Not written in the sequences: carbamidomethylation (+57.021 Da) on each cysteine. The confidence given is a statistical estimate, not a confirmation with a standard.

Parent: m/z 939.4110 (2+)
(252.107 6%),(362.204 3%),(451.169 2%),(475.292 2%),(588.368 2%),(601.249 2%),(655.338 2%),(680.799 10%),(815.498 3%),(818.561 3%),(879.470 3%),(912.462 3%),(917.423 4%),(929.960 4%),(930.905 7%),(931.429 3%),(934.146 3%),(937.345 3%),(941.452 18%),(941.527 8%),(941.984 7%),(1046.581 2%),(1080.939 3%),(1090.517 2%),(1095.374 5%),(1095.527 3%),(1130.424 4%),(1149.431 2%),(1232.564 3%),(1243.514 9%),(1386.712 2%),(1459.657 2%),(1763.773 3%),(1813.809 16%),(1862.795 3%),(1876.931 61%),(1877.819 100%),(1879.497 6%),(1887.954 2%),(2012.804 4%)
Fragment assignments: no assignments
Top hit: unidentified
Neutral mass: 1876.807 Da

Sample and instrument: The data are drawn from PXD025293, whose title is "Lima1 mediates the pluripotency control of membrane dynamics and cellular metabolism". Derived from Mus musculus. The study examines the role of Lima1 in mouse embryos and pluripotent stem cells, including its control by the naive pluripotency circuit and its function in membrane blebbing and mitochondrial energetics. This proteomics dataset identifies potential Lima1 interactors by proximity-dependent biotinylation followed by enrichment of biotinylated peptides. Sample conditions: treatment: proximity-dependent biotinylation of Lima1 interactors; extract: anti-biotin antibody enrichment of biotinylated peptides. The digesting enzyme was trypsin. Spectrometer: timsTOF Pro. The peak lists were processed by MaxQuant, which moves fragments of known charge to their 1+ m/z.